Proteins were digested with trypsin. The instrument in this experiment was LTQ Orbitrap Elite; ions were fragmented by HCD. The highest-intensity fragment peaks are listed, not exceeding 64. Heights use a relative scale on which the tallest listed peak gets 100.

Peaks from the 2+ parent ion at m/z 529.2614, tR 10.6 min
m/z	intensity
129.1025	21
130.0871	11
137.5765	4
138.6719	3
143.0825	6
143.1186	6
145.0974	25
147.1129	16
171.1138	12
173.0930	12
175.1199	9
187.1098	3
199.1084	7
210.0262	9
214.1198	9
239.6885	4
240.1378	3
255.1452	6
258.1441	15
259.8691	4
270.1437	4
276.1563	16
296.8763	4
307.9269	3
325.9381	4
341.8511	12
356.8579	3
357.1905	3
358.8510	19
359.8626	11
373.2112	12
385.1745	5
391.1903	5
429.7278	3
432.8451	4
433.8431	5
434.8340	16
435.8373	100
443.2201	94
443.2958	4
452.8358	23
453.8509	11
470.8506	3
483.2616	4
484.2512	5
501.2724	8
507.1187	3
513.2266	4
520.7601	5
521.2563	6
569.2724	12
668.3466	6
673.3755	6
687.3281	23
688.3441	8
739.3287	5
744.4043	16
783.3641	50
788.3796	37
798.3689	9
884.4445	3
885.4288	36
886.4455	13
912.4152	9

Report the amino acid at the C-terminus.
Lysine, written K.

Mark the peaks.
129.10: y1-H2O+
130.09: y1-NH3+
145.10: a2+
147.11: y1+
173.09: b2+
258.14: y2-H2O+
270.14: b3+
276.16: y2+
373.21: y3+
385.17: PTAD internal
443.22: y8++
483.26: y4-H2O+
501.27: y4+
687.33: y6+
788.38: y7+
885.43: y8+

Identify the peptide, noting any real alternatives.
TAPTADQPEK
Probability correct: 0.99

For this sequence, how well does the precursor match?
Using the theoretical m/z of 529.2617, one obtains an error of -0.5 ppm.

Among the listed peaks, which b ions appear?
b2 and b3.